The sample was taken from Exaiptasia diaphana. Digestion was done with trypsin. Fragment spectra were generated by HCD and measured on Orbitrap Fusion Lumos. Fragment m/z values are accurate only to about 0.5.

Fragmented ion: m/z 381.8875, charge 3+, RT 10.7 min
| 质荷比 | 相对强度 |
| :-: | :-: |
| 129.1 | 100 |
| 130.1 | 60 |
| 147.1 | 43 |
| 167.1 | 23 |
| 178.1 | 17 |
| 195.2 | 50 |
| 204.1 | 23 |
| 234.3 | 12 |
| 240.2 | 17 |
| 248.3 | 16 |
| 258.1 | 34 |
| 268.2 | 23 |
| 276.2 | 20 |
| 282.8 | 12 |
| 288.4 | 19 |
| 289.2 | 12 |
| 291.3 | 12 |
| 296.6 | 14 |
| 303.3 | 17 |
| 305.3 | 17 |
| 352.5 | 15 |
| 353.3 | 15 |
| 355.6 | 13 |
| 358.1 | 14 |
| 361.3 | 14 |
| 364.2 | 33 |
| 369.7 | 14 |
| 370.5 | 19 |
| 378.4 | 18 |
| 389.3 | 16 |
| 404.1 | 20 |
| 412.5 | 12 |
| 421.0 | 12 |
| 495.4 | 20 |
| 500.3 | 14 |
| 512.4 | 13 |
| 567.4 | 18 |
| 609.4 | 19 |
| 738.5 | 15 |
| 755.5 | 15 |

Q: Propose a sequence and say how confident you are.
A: KRINNEIEK (probable, 95%)

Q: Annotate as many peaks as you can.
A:
129.1: y1-H2O
147.1: y1
195.2: y3++
268.2: b2-NH3
276.2: y2
378.4: b6++
389.3: y3
512.4: b4
755.5: b6